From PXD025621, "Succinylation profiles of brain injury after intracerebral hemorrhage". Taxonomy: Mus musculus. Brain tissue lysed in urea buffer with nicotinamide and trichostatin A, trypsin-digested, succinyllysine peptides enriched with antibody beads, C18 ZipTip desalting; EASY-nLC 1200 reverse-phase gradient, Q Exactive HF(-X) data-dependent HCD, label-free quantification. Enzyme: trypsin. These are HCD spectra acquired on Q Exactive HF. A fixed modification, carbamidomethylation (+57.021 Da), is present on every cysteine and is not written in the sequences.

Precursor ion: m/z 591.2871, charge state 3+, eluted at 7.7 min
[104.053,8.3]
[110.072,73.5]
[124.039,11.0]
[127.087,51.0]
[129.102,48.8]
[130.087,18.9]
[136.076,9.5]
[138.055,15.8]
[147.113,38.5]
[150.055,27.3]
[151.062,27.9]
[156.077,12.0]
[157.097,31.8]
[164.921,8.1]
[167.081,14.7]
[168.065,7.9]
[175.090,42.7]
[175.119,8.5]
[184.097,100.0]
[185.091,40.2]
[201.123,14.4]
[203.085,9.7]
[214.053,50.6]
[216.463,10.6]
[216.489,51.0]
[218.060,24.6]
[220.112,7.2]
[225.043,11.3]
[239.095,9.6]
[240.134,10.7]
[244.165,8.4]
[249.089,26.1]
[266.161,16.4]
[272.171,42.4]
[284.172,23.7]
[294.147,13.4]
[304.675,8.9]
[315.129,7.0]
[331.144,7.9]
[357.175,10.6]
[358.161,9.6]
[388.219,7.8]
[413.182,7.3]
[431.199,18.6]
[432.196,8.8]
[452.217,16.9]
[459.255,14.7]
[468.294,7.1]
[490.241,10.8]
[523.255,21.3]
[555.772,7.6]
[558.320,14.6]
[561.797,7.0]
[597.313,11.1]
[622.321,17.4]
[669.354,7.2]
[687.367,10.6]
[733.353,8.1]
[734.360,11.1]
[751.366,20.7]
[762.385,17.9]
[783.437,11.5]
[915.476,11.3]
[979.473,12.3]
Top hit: TM[Oxidation]GCLATTHSK[Succinyl]AIHK
Estimated probability: 0.99
Modified residues: oxidation on M2 and succinylation on K11
Calculated monoisotopic mass: 1770.8393 Da
Bonds covered: 7 of 14
Protein match: 4-aminobutyrate aminotransferase, mitochondrial (Abat, P61922)
Position in protein: 221-235
Organism: Mus musculus
Peak annotations: 147.11 (y1), 284.17 (y2), 468.29 (y4), 783.44 (y6), 561.80 (y9(2+)), 597.31 (y10(2+)), 762.39 (y13(2+)), 249.09 (b2), 129.10 (y1-H2O), 130.09 (y1-NH3), 266.16 (y2-H2O), 185.09 (b2-CH4SO), 104.05 (imm M), 110.07 (imm H)